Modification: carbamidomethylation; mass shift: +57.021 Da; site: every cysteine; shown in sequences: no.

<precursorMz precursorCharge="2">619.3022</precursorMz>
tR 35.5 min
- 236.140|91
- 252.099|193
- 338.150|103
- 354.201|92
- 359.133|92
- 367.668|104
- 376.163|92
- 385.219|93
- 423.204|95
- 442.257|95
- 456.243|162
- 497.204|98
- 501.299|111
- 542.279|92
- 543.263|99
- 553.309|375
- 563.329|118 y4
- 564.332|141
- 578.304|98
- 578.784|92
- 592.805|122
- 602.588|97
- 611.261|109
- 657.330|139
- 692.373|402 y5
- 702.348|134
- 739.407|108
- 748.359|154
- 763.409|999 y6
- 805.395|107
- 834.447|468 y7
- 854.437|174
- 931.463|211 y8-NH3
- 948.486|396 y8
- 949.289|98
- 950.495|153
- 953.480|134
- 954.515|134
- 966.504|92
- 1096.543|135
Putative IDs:
  AAM[+15.9949]NAAEQFIR (0.99)
Modifications: oxidation on M3 | Chemical formula: C52H84N16O17S | Theoretical neutral mass: 1236.5921 Da | Mass error: -1.8 ppm | Bonds covered: 5 of 10 | Precursor neutral mass: 1236.590 Da | Residues the ladder does not order: A1-M3, Q8-R11

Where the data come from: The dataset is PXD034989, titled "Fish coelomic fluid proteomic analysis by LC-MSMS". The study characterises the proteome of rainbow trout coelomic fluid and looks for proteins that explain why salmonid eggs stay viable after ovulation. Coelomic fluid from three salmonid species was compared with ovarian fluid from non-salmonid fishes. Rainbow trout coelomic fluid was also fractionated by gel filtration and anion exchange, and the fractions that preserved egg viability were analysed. The protease here was trypsin. The peptides were measured on timsTOF Pro.